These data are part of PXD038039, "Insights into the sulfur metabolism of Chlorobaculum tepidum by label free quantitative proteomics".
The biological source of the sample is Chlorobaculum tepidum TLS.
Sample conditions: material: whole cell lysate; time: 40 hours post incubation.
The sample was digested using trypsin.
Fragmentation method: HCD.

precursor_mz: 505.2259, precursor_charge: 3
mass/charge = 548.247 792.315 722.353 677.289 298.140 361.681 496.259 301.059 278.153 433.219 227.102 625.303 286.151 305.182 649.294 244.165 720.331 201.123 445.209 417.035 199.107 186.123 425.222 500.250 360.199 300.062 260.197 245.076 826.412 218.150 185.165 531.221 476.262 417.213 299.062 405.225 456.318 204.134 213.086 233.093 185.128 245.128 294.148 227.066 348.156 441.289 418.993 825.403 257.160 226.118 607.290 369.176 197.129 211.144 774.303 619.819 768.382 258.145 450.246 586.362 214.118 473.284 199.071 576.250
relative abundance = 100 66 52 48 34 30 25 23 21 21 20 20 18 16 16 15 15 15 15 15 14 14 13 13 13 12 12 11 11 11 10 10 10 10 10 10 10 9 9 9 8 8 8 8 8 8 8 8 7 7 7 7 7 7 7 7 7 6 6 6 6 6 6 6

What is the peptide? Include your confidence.
REFDEDPEAFMK 99%

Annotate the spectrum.
199.107 is internal PE-CO, 213.086 is internal DP, 227.066 is internal DE-H2O, 227.102 is internal PE, 245.076 is internal DE, 278.153 is y2, 286.151 is b2, 298.140 is internal PEA, 348.156 is internal EAF, 361.681 is y6^2, 405.225 is a3, 425.222 is y3, 433.219 is b3, 445.209 is internal PEAF, 496.259 is y4, 531.221 is b4-NH3, 548.247 is b4, 576.250 is internal PEAFM, 607.290 is y5-H2O, 625.303 is y5, 649.294 is a5, 677.289 is b5, 722.353 is y6, 774.303 is b6-H2O, 792.315 is b6

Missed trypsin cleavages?
1 altogether: after R1.

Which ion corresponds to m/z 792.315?
The signal at m/z 792.315 corresponds to b6, namely the first 6 residues (REFDED), charge 1+.